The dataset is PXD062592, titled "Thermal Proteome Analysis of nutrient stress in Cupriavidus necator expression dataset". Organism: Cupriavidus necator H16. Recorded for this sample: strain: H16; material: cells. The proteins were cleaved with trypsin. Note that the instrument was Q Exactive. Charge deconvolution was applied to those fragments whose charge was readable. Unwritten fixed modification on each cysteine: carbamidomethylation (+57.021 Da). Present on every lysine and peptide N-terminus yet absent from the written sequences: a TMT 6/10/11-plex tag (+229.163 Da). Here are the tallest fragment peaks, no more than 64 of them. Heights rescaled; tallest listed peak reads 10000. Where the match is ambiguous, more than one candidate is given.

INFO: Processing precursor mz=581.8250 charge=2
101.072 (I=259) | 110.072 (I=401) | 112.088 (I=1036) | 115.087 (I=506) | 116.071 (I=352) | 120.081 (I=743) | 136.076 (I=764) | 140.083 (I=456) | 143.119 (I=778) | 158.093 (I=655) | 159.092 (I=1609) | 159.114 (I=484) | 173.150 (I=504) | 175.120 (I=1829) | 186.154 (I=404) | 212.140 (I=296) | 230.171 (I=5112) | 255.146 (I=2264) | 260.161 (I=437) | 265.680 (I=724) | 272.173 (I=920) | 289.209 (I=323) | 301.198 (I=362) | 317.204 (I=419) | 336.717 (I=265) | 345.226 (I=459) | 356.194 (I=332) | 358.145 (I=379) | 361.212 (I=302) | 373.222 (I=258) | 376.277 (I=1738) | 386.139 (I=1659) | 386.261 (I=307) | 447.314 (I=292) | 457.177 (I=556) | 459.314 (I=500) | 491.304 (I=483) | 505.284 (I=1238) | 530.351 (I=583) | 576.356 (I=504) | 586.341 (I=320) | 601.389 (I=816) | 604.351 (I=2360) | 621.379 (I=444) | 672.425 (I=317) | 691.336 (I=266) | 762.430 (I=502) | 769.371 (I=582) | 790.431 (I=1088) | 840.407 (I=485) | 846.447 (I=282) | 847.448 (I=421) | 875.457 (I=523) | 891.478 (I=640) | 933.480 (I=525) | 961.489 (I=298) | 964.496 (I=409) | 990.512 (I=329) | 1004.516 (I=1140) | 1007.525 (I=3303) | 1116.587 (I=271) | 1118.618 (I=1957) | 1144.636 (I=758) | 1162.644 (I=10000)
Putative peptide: SSTVWTPR [firm]
Formula: C49[13C]4H84N13[15N]O15 | Theoretical neutral mass: 1161.6345 Da | Mass error: +0.8 ppm | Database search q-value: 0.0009 | Protein match: Outer membrane protein assembly factor BamC (bamC, Q0KCC5) | Residues: 221-228 | Organism: Cupriavidus necator | Neutral mass: 1161.635 Da | Order taken from the database: S2-T3
What each peak is:
101.072 (I=259) ? | 110.072 (I=401) ? | 112.088 (I=1036) imm R-NH3 | 115.087 (I=506) ? | 116.071 (I=352) ? | 120.081 (I=743) ? | 136.076 (I=764) ? | 140.083 (I=456) ? | 143.119 (I=778) ? | 158.093 (I=655) y1-NH3 | 159.092 (I=1609) imm W | 159.114 (I=484) ? | 173.150 (I=504) ? | 175.120 (I=1829) y1 | 186.154 (I=404) ? | 212.140 (I=296) ? | 230.171 (I=5112) intact tag | 255.146 (I=2264) y2-NH3 | 260.161 (I=437) ? | 265.680 (I=724) ? | 272.173 (I=920) y2 | 289.209 (I=323) a1 | 301.198 (I=362) ? | 317.204 (I=419) b1 | 336.717 (I=265) ? | 345.226 (I=459) ? | 356.194 (I=332) y3-NH3 | 358.145 (I=379) ? | 361.212 (I=302) ? | 373.222 (I=258) y3 | 376.277 (I=1738) ? | 386.139 (I=1659) ? | 386.261 (I=307) ? | 447.314 (I=292) ? | 457.177 (I=556) ? | 459.314 (I=500) ? | 491.304 (I=483) ? | 505.284 (I=1238) b3 | 530.351 (I=583) ? | 576.356 (I=504) a4 | 586.341 (I=320) b4-H2O | 601.389 (I=816) ? | 604.351 (I=2360) b4 | 621.379 (I=444) ? | 672.425 (I=317) ? | 691.336 (I=266) ? | 762.430 (I=502) ? | 769.371 (I=582) ? | 790.431 (I=1088) b5 | 840.407 (I=485) ? | 846.447 (I=282) y7 | 847.448 (I=421) ? | 875.457 (I=523) ? | 891.478 (I=640) b6 | 933.480 (I=525) ? | 961.489 (I=298) ? | 964.496 (I=409) ? | 990.512 (I=329) ? | 1004.516 (I=1140) ? | 1007.525 (I=3303) ? | 1116.587 (I=271) ? | 1118.618 (I=1957) ? | 1144.636 (I=758) ? | 1162.644 (I=10000) precursor